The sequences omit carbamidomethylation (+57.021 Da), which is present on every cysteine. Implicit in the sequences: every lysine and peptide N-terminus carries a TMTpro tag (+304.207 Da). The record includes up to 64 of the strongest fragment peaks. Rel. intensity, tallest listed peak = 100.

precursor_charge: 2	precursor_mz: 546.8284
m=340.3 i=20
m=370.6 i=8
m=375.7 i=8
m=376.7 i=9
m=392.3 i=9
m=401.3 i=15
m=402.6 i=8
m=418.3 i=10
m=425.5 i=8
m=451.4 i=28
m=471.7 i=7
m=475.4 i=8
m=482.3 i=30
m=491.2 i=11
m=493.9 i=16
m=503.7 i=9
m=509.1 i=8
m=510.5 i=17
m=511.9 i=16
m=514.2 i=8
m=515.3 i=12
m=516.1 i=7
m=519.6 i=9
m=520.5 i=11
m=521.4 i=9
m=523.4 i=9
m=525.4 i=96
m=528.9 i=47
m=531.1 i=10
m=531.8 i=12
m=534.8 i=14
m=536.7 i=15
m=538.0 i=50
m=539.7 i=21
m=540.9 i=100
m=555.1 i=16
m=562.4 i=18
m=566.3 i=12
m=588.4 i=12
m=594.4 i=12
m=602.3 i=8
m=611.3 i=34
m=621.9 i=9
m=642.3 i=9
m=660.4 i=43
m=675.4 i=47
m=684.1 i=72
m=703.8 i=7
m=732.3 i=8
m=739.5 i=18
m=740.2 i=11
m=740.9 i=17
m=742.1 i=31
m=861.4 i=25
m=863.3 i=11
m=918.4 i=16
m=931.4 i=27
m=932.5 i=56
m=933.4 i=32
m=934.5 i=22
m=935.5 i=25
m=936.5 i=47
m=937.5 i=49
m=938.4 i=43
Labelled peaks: 418.3 y3 | 602.3 y5 | 392.3 b1 | 491.2 b2 | 562.4 b3 | 675.4 b4 | 861.4 b5 | 918.4 b6 | 514.2 y4-NH3 | 538.0 precursor-H2O^2
Proposed peptide: SVAIWGR
ID confidence: 98%
PTMs: only the fixed ones | Elemental formula: C44[13C]7H82N12[15N]2O12 | Monoisotopic mass: 1091.6412 Da | Precursor error: +0.9 ppm | Matched intensity: 14% | Bonds covered: 6 of 6 | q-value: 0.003 | Protein: Peroxisomal leader peptide-processing protease (TYSND1, Q2T9J0) | Location: 390-396 | Protein's organism: Homo sapiens | Measured neutral mass: 1091.642 Da

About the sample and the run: Biological source: Homo sapiens. Experimental condition: material: cultured cells; health: pancreatic ductal adenocarcinoma (KRAS mutant); extract: total peptides (global proteome); multiplexed conditions: SCH772984 1 uM vs vehicle (DMSO), 1 h and 24 h; fraction: 16. Peptides were generated by digestion with trypsin. Fragmentation was carried out by CID, with Orbitrap Fusion Lumos as the instrument. Low-resolution MS/MS; allow 0.5 m/z on fragment masses.